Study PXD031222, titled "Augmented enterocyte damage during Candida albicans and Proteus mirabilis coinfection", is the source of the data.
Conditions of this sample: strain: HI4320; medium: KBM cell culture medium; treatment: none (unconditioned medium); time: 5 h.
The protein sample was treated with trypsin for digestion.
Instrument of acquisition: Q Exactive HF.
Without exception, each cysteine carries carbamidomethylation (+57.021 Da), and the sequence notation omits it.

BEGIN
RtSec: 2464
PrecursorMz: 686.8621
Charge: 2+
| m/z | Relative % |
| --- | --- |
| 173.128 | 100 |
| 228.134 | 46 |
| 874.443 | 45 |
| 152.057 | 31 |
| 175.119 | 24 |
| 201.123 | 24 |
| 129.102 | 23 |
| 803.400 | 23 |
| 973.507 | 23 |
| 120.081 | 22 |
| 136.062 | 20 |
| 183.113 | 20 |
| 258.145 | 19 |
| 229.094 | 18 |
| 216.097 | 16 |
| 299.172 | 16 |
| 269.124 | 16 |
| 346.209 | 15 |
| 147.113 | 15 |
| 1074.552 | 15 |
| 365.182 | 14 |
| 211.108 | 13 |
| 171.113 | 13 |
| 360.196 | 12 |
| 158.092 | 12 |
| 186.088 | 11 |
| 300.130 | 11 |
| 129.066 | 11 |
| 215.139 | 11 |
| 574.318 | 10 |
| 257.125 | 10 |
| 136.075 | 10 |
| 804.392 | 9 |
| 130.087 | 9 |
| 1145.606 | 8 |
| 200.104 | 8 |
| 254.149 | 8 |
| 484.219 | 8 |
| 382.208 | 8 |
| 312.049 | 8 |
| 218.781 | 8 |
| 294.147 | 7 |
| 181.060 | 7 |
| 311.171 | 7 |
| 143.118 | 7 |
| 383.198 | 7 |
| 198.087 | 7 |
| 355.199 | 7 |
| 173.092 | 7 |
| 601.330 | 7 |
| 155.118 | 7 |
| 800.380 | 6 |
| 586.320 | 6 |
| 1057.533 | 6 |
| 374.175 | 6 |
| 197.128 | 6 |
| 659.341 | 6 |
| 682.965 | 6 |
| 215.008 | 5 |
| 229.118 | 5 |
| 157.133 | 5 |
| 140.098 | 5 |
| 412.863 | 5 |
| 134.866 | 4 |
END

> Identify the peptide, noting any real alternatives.
1) LNATVADSQLGQR 99%

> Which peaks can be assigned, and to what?
y1 at 175.119; y3 at 360.196; y7 at 803.400; y8 at 874.443; y9 at 973.507; y10 at 1074.552; b2 at 228.134; b3 at 299.172; y1-NH3 at 158.092; y10-NH3 at 1057.533; b2-NH3 at 211.108; b4-H2O at 382.208
Probably mixed in: GGNAQQMIEVAQK [z=2] - y1 at 147.113; b3 at 229.094; b4 at 300.130; y3 at 346.209; y5 at 574.318